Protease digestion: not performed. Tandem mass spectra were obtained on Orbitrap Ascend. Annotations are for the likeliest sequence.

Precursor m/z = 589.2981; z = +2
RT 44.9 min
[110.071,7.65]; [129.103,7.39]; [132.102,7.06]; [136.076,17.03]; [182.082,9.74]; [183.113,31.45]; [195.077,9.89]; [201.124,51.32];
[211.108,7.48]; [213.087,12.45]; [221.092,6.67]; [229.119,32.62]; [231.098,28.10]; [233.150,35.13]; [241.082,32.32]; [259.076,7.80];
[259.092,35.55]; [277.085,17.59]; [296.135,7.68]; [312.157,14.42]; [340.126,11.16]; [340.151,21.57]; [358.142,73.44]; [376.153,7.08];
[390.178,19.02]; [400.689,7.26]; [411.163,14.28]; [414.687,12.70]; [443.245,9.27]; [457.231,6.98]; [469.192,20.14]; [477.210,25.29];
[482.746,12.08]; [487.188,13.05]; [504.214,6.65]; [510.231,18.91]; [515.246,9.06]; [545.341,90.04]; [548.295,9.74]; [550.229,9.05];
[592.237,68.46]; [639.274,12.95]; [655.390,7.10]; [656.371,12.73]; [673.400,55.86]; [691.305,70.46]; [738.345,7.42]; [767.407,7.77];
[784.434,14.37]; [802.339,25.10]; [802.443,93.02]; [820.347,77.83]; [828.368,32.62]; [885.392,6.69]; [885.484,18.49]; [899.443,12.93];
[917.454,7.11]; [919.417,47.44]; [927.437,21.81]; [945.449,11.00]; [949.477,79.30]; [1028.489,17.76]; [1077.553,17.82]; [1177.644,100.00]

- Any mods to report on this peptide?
  Yes, the following: oxidation on M3.

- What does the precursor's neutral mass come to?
  With 1.00728 as the proton mass, (m/z − 1.00728) × 2 = 1176.582 Da.

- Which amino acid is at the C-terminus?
  Leucine or isoleucine [L/I].

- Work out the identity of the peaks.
  132.102 → y1
233.150 → y2
545.341 → y5
673.400 → y6
802.443 → y7
949.477 → y8
229.119 → b2
376.153 → b3
945.449 → b8
655.390 → y6-H2O
656.371 → y6-NH3
784.434 → y7-H2O
885.484 → y8-CH4SO
211.108 → b2-H2O
312.157 → b3-CH4SO
358.142 → b3-H2O
487.188 → b4-H2O
828.368 → b7-H2O
414.687 → b7-H2O++
927.437 → b8-H2O
1028.489 → b9-H2O
201.124 → a2
917.454 → a8
259.076 → M[+15.9949]E-H2O internal
277.085 → M[+15.9949]E internal
504.214 → VM[+15.9949]EQ internal

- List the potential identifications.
  EVM[+15.9949]EQGRVTI
ID confidence: 99%
Competing matches: n/a

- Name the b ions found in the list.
  b2, b3 and b8.